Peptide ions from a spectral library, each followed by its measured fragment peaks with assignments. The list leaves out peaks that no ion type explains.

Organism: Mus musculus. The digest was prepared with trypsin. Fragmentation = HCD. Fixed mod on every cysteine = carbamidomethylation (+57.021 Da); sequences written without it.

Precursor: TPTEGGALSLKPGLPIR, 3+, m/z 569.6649
155.081	5	internal PG
157.134	5	internal AL-CO
171.113	19	a2+
173.128	5	internal LS-CO
175.119	14	y1+
183.149	6	internal LP-CO
185.128	6	internal AL
199.108	13	b2+
201.124	5	internal LS
203.101	4	internal TE-CO
211.144	4	internal LP
213.086	4	internal TE-H2O
231.096	5	internal TE
242.186	5	internal LK
300.155	4	b3+
326.711	16	y6++
385.259	8	y3+
390.758	4	y7++
513.234	5	internal PTEGGA
535.983	10	y16+++
555.363	8	y5+
614.277	5	b7+
639.898	17	y13++
652.414	100	y6+
704.421	14	y14++
754.943	18	y15++
780.513	11	y7+
796.382	7	b9-H2O+
893.600	4	y8+
980.626	9	y9+
Estimated confidence: 99%

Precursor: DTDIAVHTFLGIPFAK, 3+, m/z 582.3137
129.102	27	y1-H2O+
130.086	13	y1-NH3+
147.113	24	y1+
185.128	8	internal IA
189.087	68	a2+
199.071	44	b2-H2O+
201.123	25	y2-NH3+
217.081	28	b2+
217.134	12	internal PF-CO
218.151	24	y2+
229.118	18	internal DI
237.136	10	internal VH
239.115	9	internal HT
245.128	14	internal PF
261.158	6	internal FL
300.155	27	internal DIA
308.171	10	internal AVH
314.098	33	b3-H2O+
316.164	19	internal PFA
332.108	26	b3+
365.215	7	y3+
462.271	100	y4+
556.817	27	y10-H2O++
565.820	30	y10++
606.347	7	y11-H2O++
632.378	24	y6+
641.862	9	y12-H2O++
650.865	9	y12++
707.409	9	y13++
745.461	16	y7+
764.932	12	y14++
892.531	19	y8+
993.574	27	y9+
1130.630	13	y10+
Estimated confidence: 99%